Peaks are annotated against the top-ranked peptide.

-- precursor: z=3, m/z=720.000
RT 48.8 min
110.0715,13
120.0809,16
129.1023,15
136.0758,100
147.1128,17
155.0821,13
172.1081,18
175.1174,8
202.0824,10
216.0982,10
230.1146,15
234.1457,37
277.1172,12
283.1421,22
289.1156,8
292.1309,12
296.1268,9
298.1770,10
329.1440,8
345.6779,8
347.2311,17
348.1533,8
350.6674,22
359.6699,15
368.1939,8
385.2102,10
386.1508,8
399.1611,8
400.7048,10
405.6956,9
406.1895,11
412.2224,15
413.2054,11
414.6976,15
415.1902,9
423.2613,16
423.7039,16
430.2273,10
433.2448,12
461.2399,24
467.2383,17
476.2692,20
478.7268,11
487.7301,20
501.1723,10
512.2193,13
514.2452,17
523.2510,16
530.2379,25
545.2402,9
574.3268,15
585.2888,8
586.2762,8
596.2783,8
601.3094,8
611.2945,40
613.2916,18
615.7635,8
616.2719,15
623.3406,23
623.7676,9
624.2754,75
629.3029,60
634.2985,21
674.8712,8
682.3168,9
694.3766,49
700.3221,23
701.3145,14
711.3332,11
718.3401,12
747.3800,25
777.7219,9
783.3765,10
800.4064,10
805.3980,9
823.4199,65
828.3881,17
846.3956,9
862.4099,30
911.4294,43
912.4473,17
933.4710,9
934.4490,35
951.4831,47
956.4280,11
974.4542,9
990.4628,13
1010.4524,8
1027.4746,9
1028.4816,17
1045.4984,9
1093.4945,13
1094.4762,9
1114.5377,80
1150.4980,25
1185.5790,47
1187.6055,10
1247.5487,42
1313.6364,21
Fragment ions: y11^2 (624.2754) | b6 (629.3029) | b9 (911.4294) | y11 (1247.5487) | b6-18 (611.2945) | y7 (862.4099) | y10 (1150.4980) | y6 (747.3800) | b5 (530.2379) | internal-PGQ (283.1421) | y5 (634.2985) | Imm-F (120.0809) | y8 (990.4628) | y9 (1093.4945) | Imm-H (110.0715) | b5-18 (512.2193) | b3 (292.1309) | internal-TVP (298.1770) | internal-PGCQD (501.1723) | b8 (783.3765) | y19-17^2 (1027.4746) | a6 (601.3094) | y11-17^2 (615.7635) | internal-QPGC (386.1508) | y1 (175.1174)
Top hit: SGFHTVPGQPGCQDINECLR (almost certain)
Formula: C90H140N28O30S2 | Calculated mass: 2156.9732 Da | Cleavages seen: 12 of 19 | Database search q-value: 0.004 | Taxon: Mus musculus | Observed mass: 2156.978 Da | Residues the ladder does not order: S1-F3, H4-T5, P7-G8, N16-L19

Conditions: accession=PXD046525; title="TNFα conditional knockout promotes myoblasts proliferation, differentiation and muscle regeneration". Sample source (organism): Mus musculus. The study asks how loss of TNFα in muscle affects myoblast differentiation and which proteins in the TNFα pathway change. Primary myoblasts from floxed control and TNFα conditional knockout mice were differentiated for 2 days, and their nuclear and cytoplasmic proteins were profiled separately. Experimental condition: material: primary myoblasts; genotype: floxed control (Tnf flox); time: 2 days differentiation; extract: cytoplasmic protein fraction. The protease here was trypsin. The spectra come from Orbitrap Exploris 480, and fragmentation was by HCD.